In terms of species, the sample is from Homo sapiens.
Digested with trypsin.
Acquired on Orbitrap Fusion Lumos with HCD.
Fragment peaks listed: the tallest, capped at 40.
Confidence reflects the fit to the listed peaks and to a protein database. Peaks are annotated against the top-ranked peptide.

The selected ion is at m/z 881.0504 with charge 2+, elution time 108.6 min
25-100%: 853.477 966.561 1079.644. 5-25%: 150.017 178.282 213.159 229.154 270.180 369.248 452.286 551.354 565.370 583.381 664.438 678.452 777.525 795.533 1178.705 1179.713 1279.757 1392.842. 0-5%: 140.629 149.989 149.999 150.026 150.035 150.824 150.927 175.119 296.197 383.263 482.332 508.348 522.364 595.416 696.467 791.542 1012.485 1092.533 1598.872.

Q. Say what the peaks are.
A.
- 175.119: y1
- 853.477: y7
- 966.561: y8
- 1079.644: y9
- 1178.705: y10
- 1279.757: y11
- 1392.842: y12
- 270.180: b3
- 369.248: b4
- 482.332: b5
- 583.381: b6
- 795.533: b8
- 565.370: b6-H2O
- 664.438: b7-H2O
- 777.525: b8-H2O
- 213.159: internal VL
- 1179.713: y10 isotope

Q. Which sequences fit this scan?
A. GVLVLTVLLPPEELLR
Estimated probability: 99%